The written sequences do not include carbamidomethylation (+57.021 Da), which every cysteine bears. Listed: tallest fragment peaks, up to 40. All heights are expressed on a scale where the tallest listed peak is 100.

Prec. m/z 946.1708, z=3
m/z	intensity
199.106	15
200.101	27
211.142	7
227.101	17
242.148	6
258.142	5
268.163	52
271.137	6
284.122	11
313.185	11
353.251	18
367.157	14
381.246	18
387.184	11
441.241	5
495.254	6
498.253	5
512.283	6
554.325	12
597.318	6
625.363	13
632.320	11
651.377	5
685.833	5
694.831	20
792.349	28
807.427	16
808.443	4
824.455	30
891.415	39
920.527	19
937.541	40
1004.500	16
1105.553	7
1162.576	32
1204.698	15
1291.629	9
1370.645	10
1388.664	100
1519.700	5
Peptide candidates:
#1 AQLQIGNVLPIGLMPEGTIVCNLEEK (confidence 99%)
Modifications: only the fixed ones
Formula: C124H210N32O39S2
Cleavages seen: 15 of 25
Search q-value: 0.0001
Protein: Large ribosomal subunit protein uL2 (AaeL_AAEL000987, Q17ML8)
Location: 94-119
Taxon: Aedes aegypti
Neutral mass: 2835.491 Da
Stretches of unproven order: A1-Q2, G6-V8, P10-G12, P15-E16, N22-K26
Peak annotations: 632.32 y5; 792.35 y6; 891.42 y7; 1004.50 y8; 1105.55 y9; 1162.58 y10; 1388.66 y12; 694.83 y12 2+; 1519.70 y13; 200.10 b2; 313.19 b3; 441.24 b4; 554.33 b5; 824.46 b8; 937.54 b9; 1204.70 b12; 258.14 y2-H2O; 387.18 y3-H2O; 1370.65 y12-H2O; 685.83 y12-H2O 2+; 807.43 b8-NH3; 199.11 internal PE-CO; 211.14 internal LP; 227.10 internal PE; 242.15 internal QL; 268.16 internal PIG; 271.14 internal GNV; 284.12 internal PEG; 381.25 internal LPIG; 498.25 internal PEGTI; 512.28 internal PIGLM; 597.32 internal PEGTIV

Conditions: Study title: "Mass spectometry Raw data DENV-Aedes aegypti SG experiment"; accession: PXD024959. The study's record names Aedes aegypti and Dengue virus. Enzymatic digestion was performed using trypsin.